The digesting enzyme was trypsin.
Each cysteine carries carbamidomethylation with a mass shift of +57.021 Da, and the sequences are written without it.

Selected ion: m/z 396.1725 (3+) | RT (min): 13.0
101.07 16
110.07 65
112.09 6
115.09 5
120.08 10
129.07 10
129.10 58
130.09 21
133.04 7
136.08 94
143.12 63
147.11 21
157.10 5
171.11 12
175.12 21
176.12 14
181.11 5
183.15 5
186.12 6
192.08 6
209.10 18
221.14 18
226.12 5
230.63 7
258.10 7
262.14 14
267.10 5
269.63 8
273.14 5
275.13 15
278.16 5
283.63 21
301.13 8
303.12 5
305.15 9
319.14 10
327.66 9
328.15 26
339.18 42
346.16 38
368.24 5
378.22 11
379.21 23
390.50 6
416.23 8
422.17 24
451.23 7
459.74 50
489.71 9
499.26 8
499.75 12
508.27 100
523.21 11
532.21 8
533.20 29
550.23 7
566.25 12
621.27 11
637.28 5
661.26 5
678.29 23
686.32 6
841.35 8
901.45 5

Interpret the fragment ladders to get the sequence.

The neutral mass of the precursor (m/z 396.1725, 3+) is 1185.496 Da.

y series, reading in from the C-terminus, initial value water plus a proton (19.018):
y1 147.11: +128.09 = K
y2 262.14: +115.03 = D
y3 422.17: +160.03 = C(+57.02)
y4 550.23: +128.06 = Q
y5 621.27: +71.04 = A
y6 678.29: +57.02 = G
y7 841.35: +163.06 = Y
What remains between the final y ion and the whole peptide (MH+)? 345.15 = a gap, not read here

b-ion series, N-terminus onward, starting at 1.007 (a proton):
b2 209.10: +208.09 = a gap that fits A + H (order open)
b3 346.16: +137.06 = H
b5 566.25: +220.09 = a gap that fits G + Y (order open)
b6 637.28: +71.03 = A

From these steps alone: [gap 208.09]HYGAQCDK.

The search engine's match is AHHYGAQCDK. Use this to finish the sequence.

208.09 Da is AH, whose residues add up to 208.096.
Calculated mass 1185.499 Da; observed 1185.496 Da.

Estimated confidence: 99%
Peak identities: {"136.08": "imm. Y", "110.07": "imm. H", "129.10": "y1-H2O", "346.16": "b3", "533.20": "y4-NH3", "328.15": "b3-H2O", "422.17": "y3", "678.29": "y6", "283.63": "b5++", "147.11": "y1", "130.09": "y1-NH3", "209.10": "b2", "101.07": "imm. Q", "275.13": "int(HH)", "262.14": "y2", "566.25": "b5", "621.27": "y5", "319.14": "b6++", "129.07": "int(GA)", "489.71": "y8++", "532.21": "y4-H2O", "301.13": "int(HY)", "841.35": "y7", "133.04": "imm. C(cam)", "550.23": "y4", "390.50": "p-NH3+++", "661.26": "y6-NH3", "273.14": "int(HY-CO)", "637.28": "b6", "181.11": "a2", "267.10": "y4-NH3++"}